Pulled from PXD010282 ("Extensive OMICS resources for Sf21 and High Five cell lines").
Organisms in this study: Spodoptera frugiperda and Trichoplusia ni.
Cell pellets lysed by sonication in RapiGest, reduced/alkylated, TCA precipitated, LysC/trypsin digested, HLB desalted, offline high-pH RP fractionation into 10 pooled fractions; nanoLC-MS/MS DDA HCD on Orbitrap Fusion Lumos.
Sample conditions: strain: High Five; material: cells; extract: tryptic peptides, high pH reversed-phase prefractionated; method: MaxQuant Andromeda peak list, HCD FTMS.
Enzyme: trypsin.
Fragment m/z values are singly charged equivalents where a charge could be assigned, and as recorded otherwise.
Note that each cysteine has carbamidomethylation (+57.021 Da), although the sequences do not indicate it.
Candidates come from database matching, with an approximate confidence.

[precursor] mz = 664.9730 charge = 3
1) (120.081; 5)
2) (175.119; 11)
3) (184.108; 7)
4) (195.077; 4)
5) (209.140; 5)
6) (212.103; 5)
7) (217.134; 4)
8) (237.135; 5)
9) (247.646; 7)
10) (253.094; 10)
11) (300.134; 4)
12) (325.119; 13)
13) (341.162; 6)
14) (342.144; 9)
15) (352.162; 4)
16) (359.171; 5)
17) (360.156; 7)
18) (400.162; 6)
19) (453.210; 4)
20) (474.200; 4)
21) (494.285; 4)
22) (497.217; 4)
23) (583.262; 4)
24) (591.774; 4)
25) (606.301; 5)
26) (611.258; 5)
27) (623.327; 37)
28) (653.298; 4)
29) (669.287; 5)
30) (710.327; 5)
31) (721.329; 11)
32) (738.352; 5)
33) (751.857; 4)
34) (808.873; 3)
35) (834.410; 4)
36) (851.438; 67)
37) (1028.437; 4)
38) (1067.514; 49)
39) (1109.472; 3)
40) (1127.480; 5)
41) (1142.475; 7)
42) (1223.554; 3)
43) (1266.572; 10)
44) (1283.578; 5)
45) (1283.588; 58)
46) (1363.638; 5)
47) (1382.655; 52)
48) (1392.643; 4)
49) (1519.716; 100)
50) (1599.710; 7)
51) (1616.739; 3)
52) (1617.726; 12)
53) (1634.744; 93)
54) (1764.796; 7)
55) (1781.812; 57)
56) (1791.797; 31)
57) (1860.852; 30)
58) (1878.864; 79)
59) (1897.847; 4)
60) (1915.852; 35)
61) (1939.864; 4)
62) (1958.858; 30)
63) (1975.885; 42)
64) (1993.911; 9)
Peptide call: NPFDHVTDTDIDEYRR
How sure: 99%
PTMs: none | Mass error: -0.1 ppm | Bond coverage: 13 of 15 | Precursor neutral mass: 1991.897 Da
Fragment ions: imm F = 120.08, y(1) = 175.12, a(2) = 184.11, b(2)-17 = 195.08, int. HV-28 = 209.14, b(2) = 212.10, int. HV = 237.14, y(3)(2+) = 247.65, int. DH = 253.09, b(3)-18 = 341.16, b(3)-17 = 342.14, int. DHV = 352.16, b(3) = 359.17, int. PFD = 360.16, int. FDH = 400.16, int. DHVT = 453.21, b(4) = 474.20, y(3) = 494.29, int. PFDH = 497.22, y(9)-17(2+) = 583.26, y(9)(2+) = 591.77, y(4)-17 = 606.30, b(5) = 611.26, y(4) = 623.33, b(6) = 710.33, y(5)-17 = 721.33, y(5) = 738.35, y(13)-18(2+) = 808.87, y(6)-17 = 834.41, y(6) = 851.44, y(8) = 1067.51, b(10) = 1142.48, y(10)-17 = 1266.57, y(10) = 1283.59, y(11) = 1382.66, y(12) = 1519.72, y(13)-18 = 1616.74, y(13)-17 = 1617.73, y(13) = 1634.74, y(14)-17 = 1764.80, y(14) = 1781.81, y(15)-18 = 1860.85, y(15) = 1878.86